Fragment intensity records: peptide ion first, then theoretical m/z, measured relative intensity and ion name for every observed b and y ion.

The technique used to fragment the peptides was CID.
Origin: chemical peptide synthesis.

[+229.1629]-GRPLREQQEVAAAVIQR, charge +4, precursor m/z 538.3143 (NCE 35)
- mz 175.119 abund 5 [y1]
- mz 208.634 abund 1 [y3++]
- mz 222.150 abund 6 [b2++]
- mz 258.169 abund 2 [y4++]
- mz 270.676 abund 1 [b3++]
- mz 287.192 abund 1 [b1]
- mz 303.178 abund 6 [y2]
- mz 313.529 abund 6 [b6+++]
- mz 356.215 abund 4 [b7+++]
- mz 398.902 abund 10 [b8+++]
- mz 405.269 abund 7 [b5++]
- mz 416.262 abund 30 [y3]
- mz 441.916 abund 100 [b9+++]
- mz 443.293 abund 2 [b2]
- mz 469.790 abund 6 [b6++]
- mz 474.939 abund 57 [b10+++]
- mz 478.780 abund 1 [y9++]
- mz 498.618 abund 77 [b11+++]
- mz 499.943 abund 9 [y13+++]
- mz 515.330 abund 29 [y4]
- mz 522.297 abund 80 [b12+++]
- mz 545.976 abund 35 [b13+++]
- mz 569.988 abund 5 [y15+++]
- mz 578.999 abund 26 [b14+++]
- mz 586.367 abund 29 [y5]
- mz 597.849 abund 3 [b8++]
- mz 616.693 abund 5 [b15+++]
- mz 657.404 abund 26 [y6]
- mz 659.379 abund 10 [b16+++]
- mz 662.370 abund 22 [b9++]
- mz 671.360 abund 1 [y12++]
- mz 711.904 abund 16 [b10++]
- mz 728.441 abund 30 [y7]
- mz 747.423 abund 18 [b11++]
- mz 749.410 abund 1 [y13++]
- mz 782.941 abund 9 [b12++]
- mz 809.531 abund 3 [b5]
- mz 818.460 abund 19 [b13++]
- mz 827.510 abund 9 [y8]
- mz 854.479 abund 15 [y15++]
- mz 867.994 abund 19 [b14++]
- mz 924.536 abund 6 [b15++]
- mz 956.552 abund 2 [y9]

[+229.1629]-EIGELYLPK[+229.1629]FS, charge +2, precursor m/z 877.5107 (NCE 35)
- mz 359.213 abund 20 [b1]
- mz 472.297 abund 12 [b2]
- mz 529.318 abund 9 [b3]
- mz 610.376 abund 3 [y3]
- mz 658.361 abund 41 [b4]
- mz 707.429 abund 100 [y4]
- mz 751.455 abund 46 [b9++]
- mz 771.445 abund 34 [b5]
- mz 820.513 abund 26 [y5]
- mz 824.989 abund 39 [b10++]
- mz 934.508 abund 51 [b6]
- mz 983.576 abund 24 [y6]
- mz 1047.592 abund 51 [b7]
- mz 1096.660 abund 16 [y7]
- mz 1144.645 abund 1 [b8]
- mz 1225.703 abund 4 [y8]
- mz 1282.724 abund 17 [y9]
- mz 1395.808 abund 10 [y10]

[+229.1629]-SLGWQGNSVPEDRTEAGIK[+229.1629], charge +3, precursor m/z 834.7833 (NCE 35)
- mz 317.202 abund 8 [b1]
- mz 376.276 abund 35 [y1]
- mz 430.286 abund 14 [b2]
- mz 487.308 abund 14 [b3]
- mz 489.360 abund 8 [y2]
- mz 502.309 abund 100 [y7++]
- mz 546.381 abund 16 [y3]
- mz 559.822 abund 78 [y8++]
- mz 617.418 abund 35 [y4]
- mz 624.343 abund 3 [y9++]
- mz 672.870 abund 46 [y10++]
- mz 673.387 abund 43 [b4]
- mz 722.404 abund 13 [y11++]
- mz 746.461 abund 19 [y5]
- mz 765.920 abund 13 [y12++]
- mz 801.446 abund 63 [b5]
- mz 822.941 abund 13 [y13++]
- mz 828.421 abund 33 [b13++]
- mz 847.509 abund 19 [y6]
- mz 851.452 abund 25 [y14++]
- mz 858.467 abund 10 [b6]
- mz 878.944 abund 3 [b14++]
- mz 915.481 abund 13 [y15++]
- mz 943.466 abund 30 [b15++]
- mz 972.510 abund 10 [b7]
- mz 978.984 abund 14 [b16++]
- mz 1003.610 abund 10 [y7]
- mz 1007.495 abund 16 [b17++]
- mz 1008.521 abund 17 [y16++]
- mz 1037.032 abund 41 [y17++]
- mz 1059.542 abund 16 [b8]
- mz 1064.037 abund 13 [b18++]
- mz 1093.574 abund 33 [y18++]
- mz 1118.637 abund 5 [y8]
- mz 1158.610 abund 33 [b9]
- mz 1247.679 abund 2 [y9]
- mz 1255.663 abund 3 [b10]
- mz 1344.732 abund 11 [y10]
- mz 1384.706 abund 17 [b11]
- mz 1443.800 abund 3 [y11]
- mz 1499.733 abund 33 [b12]
- mz 1701.897 abund 3 [y14]
- mz 1885.924 abund 2 [b15]

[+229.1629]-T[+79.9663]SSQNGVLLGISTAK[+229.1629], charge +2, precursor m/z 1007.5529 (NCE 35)
- mz 376.276 abund 65 [y1]
- mz 411.184 abund 18 [b1]
- mz 447.313 abund 17 [y2]
- mz 498.216 abund 4 [b2]
- mz 516.337 abund 3 [y8++]
- mz 548.361 abund 20 [y3]
- mz 585.248 abund 5 [b3]
- mz 635.393 abund 72 [y4]
- mz 651.403 abund 3 [y11++]
- mz 713.307 abund 13 [b4]
- mz 715.432 abund 4 [y12++]
- mz 748.477 abund 18 [y5]
- mz 758.948 abund 2 [y13++]
- mz 802.464 abund 8 [y14++]
- mz 805.498 abund 100 [y6]
- mz 827.350 abund 29 [b5]
- mz 884.371 abund 13 [b6]
- mz 918.582 abund 65 [y7]
- mz 983.440 abund 61 [b7]
- mz 1031.666 abund 63 [y8]
- mz 1096.524 abund 35 [b8]
- mz 1130.735 abund 14 [y9]
- mz 1187.756 abund 34 [y10]
- mz 1209.608 abund 39 [b9]
- mz 1266.629 abund 8 [b10]
- mz 1301.799 abund 31 [y11]
- mz 1379.713 abund 29 [b11]
- mz 1429.858 abund 11 [y12]
- mz 1516.890 abund 10 [y13]
- mz 1567.793 abund 3 [b13]
- mz 1603.922 abund 29 [y14]
- mz 1638.830 abund 26 [b14]

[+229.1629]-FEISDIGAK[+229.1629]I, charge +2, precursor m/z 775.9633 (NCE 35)
- mz 377.239 abund 14 [b1]
- mz 489.360 abund 11 [y2]
- mz 506.281 abund 46 [b2]
- mz 560.397 abund 8 [y3]
- mz 617.418 abund 37 [y4]
- mz 619.365 abund 22 [b3]
- mz 706.397 abund 10 [b4]
- mz 710.416 abund 41 [b9++]
- mz 730.502 abund 86 [y5]
- mz 821.424 abund 100 [b5]
- mz 845.529 abund 12 [y6]
- mz 932.561 abund 36 [y7]
- mz 934.508 abund 21 [b6]
- mz 991.530 abund 10 [b7]
- mz 1045.646 abund 27 [y8]
- mz 1062.567 abund 10 [b8]
- mz 1174.688 abund 16 [y9]

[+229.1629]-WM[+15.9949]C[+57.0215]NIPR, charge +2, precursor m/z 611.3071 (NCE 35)
- mz 175.119 abund 7 [y1]
- mz 272.172 abund 44 [y2]
- mz 330.168 abund 2 [y5++]
- mz 385.256 abund 17 [y3]
- mz 403.686 abund 2 [y6++]
- mz 416.250 abund 56 [b1]
- mz 499.299 abund 36 [y4]
- mz 563.285 abund 24 [b2]
- mz 659.329 abund 44 [y5]
- mz 723.316 abund 7 [b3]
- mz 806.365 abund 37 [y6]
- mz 837.359 abund 48 [b4]
- mz 950.443 abund 100 [b5]
- mz 1047.495 abund 11 [b6]